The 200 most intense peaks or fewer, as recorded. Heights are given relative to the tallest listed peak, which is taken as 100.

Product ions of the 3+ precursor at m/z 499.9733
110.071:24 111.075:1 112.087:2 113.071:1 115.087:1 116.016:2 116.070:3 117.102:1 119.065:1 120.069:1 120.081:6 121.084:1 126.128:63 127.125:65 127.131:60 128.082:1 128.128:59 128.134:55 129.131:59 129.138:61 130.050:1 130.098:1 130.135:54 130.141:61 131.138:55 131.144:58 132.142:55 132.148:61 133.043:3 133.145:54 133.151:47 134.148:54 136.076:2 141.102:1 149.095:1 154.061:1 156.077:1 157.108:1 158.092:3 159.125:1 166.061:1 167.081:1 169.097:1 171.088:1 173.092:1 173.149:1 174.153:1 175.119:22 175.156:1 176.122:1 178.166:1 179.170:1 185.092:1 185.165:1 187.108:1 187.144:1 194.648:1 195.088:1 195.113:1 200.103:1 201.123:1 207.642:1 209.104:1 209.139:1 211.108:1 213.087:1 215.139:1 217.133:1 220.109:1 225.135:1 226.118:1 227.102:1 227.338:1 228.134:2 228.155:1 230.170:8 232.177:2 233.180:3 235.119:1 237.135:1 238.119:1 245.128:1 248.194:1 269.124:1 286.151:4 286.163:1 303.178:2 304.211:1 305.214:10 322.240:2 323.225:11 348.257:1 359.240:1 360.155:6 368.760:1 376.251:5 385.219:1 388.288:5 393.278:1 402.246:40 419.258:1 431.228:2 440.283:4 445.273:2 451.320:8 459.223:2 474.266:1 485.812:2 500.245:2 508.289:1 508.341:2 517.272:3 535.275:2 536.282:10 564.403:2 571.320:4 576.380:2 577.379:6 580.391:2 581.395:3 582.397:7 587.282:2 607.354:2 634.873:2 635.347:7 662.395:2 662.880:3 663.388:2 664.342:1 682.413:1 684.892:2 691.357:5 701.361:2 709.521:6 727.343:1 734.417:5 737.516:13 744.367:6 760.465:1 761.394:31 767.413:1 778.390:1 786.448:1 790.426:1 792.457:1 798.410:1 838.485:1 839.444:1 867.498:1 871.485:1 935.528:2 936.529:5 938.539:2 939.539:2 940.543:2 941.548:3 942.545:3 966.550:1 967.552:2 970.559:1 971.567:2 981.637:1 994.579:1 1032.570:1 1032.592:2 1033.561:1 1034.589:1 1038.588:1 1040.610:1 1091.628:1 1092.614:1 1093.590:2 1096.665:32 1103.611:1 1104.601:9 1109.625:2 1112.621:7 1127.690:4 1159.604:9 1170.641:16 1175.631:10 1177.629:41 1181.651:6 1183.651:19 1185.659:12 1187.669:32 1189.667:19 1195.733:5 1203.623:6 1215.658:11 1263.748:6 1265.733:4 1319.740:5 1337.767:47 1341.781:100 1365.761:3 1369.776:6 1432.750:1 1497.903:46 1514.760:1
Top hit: [TMTpro]-K[TMTpro]PFDVQR - confident, 99%
PTMs: a TMTpro tag on the N-terminus and a TMTpro tag on K1
Mass error: +1.4 ppm
Explained intensity: 65%
Neutral mass: 1496.898 Da
Identified fragments: immonium R-NH3 (112.087); immonium F (120.081); immonium F isotope (121.084); reporter ion (126.128); reporter ion (127.125); reporter ion (127.131); reporter ion (128.128); reporter ion (128.134); reporter ion (129.131); reporter ion (129.138); reporter ion (130.135); reporter ion (130.141); reporter ion (131.138); reporter ion (131.144); reporter ion (132.142); reporter ion (132.148); reporter ion (133.145); reporter ion (133.151); reporter ion (134.148); y1-H2O (157.108); y1-NH3 (158.092); y1 (175.119); y1 isotope (176.122); y2-NH3 (286.151); y2 (303.178); whole tag (305.214); internal PFD (360.155); y3-NH3 (385.219); y3 (402.246); internal PFDV (459.223); y4 (517.272); internal PFDVQ (587.282); b6++ (662.395); y5 (664.342); a1 (709.521); b1 (737.516); y6-NH3 (744.367); y6 (761.394); b3 (981.637); b4 (1096.665); b5 (1195.733); precursor (1497.903)

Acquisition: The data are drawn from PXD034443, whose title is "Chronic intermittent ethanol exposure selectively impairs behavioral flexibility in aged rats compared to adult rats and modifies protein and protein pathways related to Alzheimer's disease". Source species: Rattus norvegicus. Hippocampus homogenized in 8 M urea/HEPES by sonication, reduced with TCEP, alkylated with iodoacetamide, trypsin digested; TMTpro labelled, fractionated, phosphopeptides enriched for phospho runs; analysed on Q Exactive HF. Sample conditions: material: hippocampus; time: young adult (8 weeks old at start); tmt mix: ethanol gavage and water gavage rats; fraction: 13. The protein sample was treated with trypsin for digestion. Instrument of acquisition: Q Exactive HF.